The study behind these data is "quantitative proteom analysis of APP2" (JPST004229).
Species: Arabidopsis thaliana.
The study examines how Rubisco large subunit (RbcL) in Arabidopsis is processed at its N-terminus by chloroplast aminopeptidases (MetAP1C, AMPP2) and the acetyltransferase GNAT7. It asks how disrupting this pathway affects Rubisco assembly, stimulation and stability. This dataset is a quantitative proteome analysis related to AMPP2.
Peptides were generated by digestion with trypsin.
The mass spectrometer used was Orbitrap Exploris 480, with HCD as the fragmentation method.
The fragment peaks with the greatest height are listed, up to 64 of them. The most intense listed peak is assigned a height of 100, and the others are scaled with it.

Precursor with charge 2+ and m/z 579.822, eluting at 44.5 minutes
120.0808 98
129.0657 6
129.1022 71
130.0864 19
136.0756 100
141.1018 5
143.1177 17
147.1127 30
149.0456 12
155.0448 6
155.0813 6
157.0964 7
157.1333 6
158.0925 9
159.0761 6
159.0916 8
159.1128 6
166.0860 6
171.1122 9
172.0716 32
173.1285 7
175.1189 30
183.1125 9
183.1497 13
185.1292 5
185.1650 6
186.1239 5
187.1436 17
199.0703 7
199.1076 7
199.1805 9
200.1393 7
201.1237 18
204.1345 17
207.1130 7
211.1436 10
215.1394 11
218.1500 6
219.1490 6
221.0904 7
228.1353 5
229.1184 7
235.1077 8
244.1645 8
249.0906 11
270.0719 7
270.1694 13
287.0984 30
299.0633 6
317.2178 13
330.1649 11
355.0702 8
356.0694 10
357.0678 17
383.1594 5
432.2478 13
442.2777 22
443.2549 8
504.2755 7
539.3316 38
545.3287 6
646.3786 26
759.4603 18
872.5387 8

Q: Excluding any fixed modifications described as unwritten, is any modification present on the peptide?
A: No, none.

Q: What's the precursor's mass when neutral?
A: 1157.629 Da, where the mass equals 2 times (m/z − 1.00728).

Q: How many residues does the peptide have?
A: It contains 11 residues.

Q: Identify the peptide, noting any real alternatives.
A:
1. NGDIITIDIGK [99%]

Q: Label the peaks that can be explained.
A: y1-H2O = 129.1022, y1-NH3 = 130.0864, y1 = 147.1127, b2-NH3 = 155.0448, b2 = 172.0716, y2-H2O = 186.1239, y2 = 204.1345, b3-NH3 = 270.0719, b3 = 287.0984, y3 = 317.2178, internal TID = 330.1649, b4-NH3 = 383.1594, y4 = 432.2478, y5 = 545.3287, y6 = 646.3786, y7 = 759.4603, y8 = 872.5387

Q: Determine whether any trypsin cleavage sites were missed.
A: It has none.